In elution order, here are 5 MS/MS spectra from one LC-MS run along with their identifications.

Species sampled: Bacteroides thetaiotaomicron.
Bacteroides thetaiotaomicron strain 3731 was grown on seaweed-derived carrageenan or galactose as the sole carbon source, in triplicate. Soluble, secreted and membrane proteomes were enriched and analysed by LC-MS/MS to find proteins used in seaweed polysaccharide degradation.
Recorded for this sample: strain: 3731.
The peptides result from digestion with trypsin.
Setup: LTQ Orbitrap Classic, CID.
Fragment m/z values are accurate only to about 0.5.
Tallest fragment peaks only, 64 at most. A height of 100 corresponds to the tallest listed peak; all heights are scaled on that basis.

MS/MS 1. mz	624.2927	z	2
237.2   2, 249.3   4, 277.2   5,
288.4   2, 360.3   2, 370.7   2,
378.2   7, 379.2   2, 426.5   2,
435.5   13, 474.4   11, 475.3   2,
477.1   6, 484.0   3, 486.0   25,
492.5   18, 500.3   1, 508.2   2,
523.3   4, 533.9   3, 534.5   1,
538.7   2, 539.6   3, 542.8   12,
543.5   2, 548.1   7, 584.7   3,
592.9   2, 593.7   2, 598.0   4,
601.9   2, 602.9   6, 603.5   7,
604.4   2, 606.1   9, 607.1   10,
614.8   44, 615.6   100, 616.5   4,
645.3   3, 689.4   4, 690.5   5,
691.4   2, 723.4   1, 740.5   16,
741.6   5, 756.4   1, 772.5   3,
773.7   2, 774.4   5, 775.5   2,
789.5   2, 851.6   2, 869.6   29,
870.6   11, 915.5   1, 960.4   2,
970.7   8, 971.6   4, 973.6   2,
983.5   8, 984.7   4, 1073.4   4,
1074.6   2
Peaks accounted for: 474.4 y3 +WIR, 603.5 y4 +E, 740.5 y5 +H, 869.6 y6 +E, 435.5 y6++, 983.5 y7 +N, 492.5 y7++, 542.8 y8++ +T, 508.2 b4, 645.3 b5 +H, 774.4 b6 +E, 1073.4 b8 +WI, 756.4 b6-H2O, 237.2 a2, 615.6 parent-H2O++, 475.3 y3 isotope, 604.4 y4 isotope, 741.6 y5 isotope, 775.5 b6 isotope, 870.6 y6 isotope, 984.7 y7 isotope, 1074.6 b8 isotope
Likeliest peptide: YTNEHEWIR (99%)
Theoretical neutral mass: 1246.5731 Da; Observed mass: 1246.571 Da; Order not fixed by the main ion series: W7-I8

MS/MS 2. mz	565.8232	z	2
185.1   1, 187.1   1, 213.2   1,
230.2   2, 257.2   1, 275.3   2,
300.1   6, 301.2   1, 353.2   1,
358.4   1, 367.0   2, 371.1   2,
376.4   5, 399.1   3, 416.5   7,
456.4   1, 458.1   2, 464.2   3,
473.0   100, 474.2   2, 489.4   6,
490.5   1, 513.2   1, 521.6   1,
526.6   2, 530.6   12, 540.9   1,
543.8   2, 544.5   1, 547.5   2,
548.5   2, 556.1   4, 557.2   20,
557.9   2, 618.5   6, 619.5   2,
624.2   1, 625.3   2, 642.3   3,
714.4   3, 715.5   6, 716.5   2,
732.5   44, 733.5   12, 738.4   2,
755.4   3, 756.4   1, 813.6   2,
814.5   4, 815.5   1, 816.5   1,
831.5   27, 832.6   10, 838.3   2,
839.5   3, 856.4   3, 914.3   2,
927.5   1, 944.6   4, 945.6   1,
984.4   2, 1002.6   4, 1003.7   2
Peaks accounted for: 275.3 y2 +KK, 376.4 y3 +T, 489.4 y4 +I, 618.5 y5 +E, 732.5 y6 +N, 831.5 y7 +V, 416.5 y7++, 944.6 y8 +I, 473.0 y8++, 530.6 y9++ +D, 300.1 b3 +ADI, 399.1 b4 +V, 642.3 b6 +NE, 755.4 b7 +I, 856.4 b8 +T, 714.4 y6-H2O, 715.5 y6-NH3, 814.5 y7-NH3, 839.5 b8-NH3, 371.1 a4, 490.5 y4 isotope, 619.5 y5 isotope, 716.5 y6-NH3 isotope, 733.5 y6 isotope, 756.4 b7 isotope, 815.5 y7-NH3 isotope, 832.6 y7 isotope, 945.6 y8 isotope
Likeliest peptide: ADIVNEITKK (99%)
Theoretical neutral mass: 1129.6343 Da; Observed mass: 1129.632 Da; Order not fixed by the main ion series: none

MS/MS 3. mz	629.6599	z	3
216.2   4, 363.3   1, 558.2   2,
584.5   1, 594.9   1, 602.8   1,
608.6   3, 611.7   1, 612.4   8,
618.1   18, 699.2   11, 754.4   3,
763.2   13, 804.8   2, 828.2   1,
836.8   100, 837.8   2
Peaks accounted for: 584.5 y5, 699.2 y12++, 763.2 y13++ +Q, 836.8 y14++ +F, 216.2 b2 +SQ, 608.6 y11-H2O++
Likeliest peptide: SQFQYSSTM(+15.99)QVPVLKK (90%)
Theoretical neutral mass: 1885.9608 Da; Observed mass: 1885.958 Da; Order not fixed by the main ion series: S1-Q2, Y5-V11, P12-K16

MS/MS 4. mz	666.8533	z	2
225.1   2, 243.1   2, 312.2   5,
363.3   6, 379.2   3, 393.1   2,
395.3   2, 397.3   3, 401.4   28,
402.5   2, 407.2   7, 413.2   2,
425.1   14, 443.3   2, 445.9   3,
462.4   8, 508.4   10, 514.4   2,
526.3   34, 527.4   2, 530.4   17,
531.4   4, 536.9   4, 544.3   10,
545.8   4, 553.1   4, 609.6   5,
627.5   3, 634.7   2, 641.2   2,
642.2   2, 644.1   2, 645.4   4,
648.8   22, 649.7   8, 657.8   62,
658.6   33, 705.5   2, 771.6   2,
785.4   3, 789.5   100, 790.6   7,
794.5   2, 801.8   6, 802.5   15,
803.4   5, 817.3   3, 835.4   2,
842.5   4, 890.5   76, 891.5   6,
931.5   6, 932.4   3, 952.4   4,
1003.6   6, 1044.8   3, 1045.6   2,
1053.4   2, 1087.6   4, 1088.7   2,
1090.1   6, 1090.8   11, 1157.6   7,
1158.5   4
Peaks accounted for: 363.3 y3 +TSR, 462.4 y4 +V, 789.5 y7 +PTE, 890.5 y8 +T, 445.9 y8++, 1003.6 y9 +I, 1090.8 y10 +S, 243.1 b2 +EL, 443.3 b4 +SI, 544.3 b5 +T, 312.2 b3-H2O, 425.1 b4-H2O, 526.3 b5-H2O, 952.4 b9-H2O, 657.8 parent-H2O++, 527.4 b5-H2O isotope, 790.6 y7 isotope, 891.5 y8 isotope
Likeliest peptide: ELSITPTEVTSR (99%)
Theoretical neutral mass: 1331.6933 Da; Observed mass: 1331.692 Da; Order not fixed by the main ion series: E1-L2, P6-E8, T10-R12

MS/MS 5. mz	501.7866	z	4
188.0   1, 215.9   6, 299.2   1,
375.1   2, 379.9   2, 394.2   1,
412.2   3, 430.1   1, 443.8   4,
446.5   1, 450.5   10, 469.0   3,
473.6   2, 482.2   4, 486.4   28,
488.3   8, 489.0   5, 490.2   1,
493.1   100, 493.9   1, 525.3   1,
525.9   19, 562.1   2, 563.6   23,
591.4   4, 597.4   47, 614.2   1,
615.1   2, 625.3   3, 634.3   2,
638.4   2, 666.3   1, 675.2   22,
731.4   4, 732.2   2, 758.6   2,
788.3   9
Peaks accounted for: 758.6 y7, 379.9 y7++, 493.1 y9++ +NI, 375.1 y10+++ +H, 675.2 y12++ +PE, 450.5 y12+++, 731.4 y13++ +I, 488.3 y13+++, 788.3 y14++ +I, 525.9 y14+++, 563.6 y15+++ +I, 597.4 y16+++ +T, 638.4 b6-H2O
Likeliest peptide: NTTIIIPEHNIPAFKPAK (90%)
Theoretical neutral mass: 2003.1204 Da; Observed mass: 2003.117 Da; Order not fixed by the main ion series: N1-T2, P7-E8, N10-I11, P12-K18